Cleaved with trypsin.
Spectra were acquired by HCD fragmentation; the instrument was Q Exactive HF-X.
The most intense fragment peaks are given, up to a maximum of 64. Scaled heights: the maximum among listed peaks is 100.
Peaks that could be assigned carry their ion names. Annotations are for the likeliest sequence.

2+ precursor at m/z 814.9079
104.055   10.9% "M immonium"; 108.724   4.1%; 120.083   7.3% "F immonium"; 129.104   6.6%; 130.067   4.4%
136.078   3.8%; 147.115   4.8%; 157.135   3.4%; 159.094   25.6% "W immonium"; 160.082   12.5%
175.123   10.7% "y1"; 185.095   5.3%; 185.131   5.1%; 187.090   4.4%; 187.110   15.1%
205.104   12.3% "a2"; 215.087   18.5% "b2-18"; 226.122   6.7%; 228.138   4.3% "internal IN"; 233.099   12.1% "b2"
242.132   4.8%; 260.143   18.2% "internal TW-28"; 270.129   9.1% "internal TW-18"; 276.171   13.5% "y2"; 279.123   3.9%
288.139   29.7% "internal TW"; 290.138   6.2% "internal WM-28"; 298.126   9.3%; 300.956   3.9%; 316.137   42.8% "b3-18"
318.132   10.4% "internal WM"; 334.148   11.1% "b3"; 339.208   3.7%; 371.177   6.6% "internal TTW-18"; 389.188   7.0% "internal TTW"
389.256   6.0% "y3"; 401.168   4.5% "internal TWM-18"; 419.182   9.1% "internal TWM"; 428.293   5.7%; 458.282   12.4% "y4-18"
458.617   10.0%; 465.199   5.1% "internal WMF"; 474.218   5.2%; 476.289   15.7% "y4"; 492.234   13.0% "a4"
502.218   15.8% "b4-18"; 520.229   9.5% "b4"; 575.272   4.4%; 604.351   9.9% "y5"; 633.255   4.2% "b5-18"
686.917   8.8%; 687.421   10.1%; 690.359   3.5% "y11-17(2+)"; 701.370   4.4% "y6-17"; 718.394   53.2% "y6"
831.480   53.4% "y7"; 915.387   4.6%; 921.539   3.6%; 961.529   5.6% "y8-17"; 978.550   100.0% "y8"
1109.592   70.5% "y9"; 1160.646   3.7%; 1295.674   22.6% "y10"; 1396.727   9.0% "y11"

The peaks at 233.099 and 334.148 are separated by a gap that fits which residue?
A gap of 101.049 fits threonine (T), residue mass 101.048.

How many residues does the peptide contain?
13 residues long.

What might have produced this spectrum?
1. MTTWMFINQSITR: 99%

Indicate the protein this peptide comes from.
Transport permease protein (tagG, A0A2X0R2S0, Brochothrix thermosphacta), residues 79 to 91; the same sequence is also encoded elsewhere (other genes: 1).